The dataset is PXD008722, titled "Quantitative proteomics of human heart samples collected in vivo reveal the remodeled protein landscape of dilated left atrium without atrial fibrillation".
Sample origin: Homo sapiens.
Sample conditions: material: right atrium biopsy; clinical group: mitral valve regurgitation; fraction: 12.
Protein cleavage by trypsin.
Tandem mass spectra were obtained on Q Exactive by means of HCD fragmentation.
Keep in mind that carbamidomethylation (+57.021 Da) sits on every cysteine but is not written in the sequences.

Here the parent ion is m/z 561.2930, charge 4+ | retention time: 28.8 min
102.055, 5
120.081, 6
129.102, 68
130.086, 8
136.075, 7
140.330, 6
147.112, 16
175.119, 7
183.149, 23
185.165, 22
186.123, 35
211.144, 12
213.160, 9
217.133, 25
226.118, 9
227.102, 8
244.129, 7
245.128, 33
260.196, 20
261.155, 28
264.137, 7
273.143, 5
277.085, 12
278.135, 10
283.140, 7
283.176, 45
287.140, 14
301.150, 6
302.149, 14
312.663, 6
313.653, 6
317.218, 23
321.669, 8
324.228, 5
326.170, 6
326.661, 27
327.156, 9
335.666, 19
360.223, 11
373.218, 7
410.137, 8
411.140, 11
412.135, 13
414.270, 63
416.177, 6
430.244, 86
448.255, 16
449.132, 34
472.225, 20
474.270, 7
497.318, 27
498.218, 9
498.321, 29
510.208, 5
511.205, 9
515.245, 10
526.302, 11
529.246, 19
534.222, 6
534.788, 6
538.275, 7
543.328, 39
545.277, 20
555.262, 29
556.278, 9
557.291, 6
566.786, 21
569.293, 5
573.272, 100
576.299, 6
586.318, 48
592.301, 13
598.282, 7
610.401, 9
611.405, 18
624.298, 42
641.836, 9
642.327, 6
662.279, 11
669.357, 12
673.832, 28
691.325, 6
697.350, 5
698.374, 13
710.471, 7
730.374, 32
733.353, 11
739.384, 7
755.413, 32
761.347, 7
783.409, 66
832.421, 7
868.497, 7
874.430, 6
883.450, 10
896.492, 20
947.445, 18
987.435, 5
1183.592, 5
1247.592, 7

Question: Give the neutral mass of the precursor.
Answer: The calculation (m/z − 1.00728) × 4 returns 2241.143 Da.

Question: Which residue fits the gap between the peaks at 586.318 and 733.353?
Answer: That is a gap of 147.035, so it matches methionine (M) with oxidation (residue mass 147.035).

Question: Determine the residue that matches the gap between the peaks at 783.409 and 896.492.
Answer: gap=113.083; residue=leucine or isoleucine (L/I); residue mass=113.084

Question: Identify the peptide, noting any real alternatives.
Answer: NRSNTPILVDGKDVM[Oxidation]PEVNK
ID confidence: almost certain, 99%

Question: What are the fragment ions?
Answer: 102.055 = imm E; 129.102 = y1-H2O; 130.086 = y1-NH3; 147.112 = y1; 244.129 = y2-NH3; 261.155 = y2; 278.135 = b5-H2O^2; 287.140 = b5^2; 301.150 = int DGK; 324.228 = int PIL; 326.170 = int PEV; 326.661 = b6-H2O^2; 327.156 = b6-NH3^2; 335.666 = b6^2; 360.223 = y3; 416.177 = int DGKD; 472.225 = b4; 534.788 = y10-CH4SO^2; 538.275 = y9^2; 545.277 = a5; 555.262 = b5-H2O; 566.786 = y10^2; 569.293 = y5-NH3; 573.272 = b5; 586.318 = y5; 592.301 = y11-CH4SO^2; 624.298 = y11^2; 641.836 = y12-CH4SO^2; 669.357 = y6-CH4SO; 673.832 = y12^2; 697.350 = b13-NH3^2; 698.374 = y13-CH4SO^2; 730.374 = y13^2; 733.353 = y6; 755.413 = a7; 783.409 = b7; 832.421 = y7; 868.497 = a8; 883.450 = y8-CH4SO; 896.492 = b8; 947.445 = y8; 1183.592 = y11-CH4SO; 1247.592 = y11

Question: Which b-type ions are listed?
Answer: b4, b5, b6, b7 and b8.

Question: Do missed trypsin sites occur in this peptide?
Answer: 2, C-terminal to R2 and K12.

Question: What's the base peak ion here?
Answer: Peak at m/z 573.272, assigned b5: the first 5 residues (NRSNT), charge 1+.

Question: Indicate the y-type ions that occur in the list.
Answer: y1, y2, y3, y5, y6, y7, y8, y9, y10, y11, y12 and y13.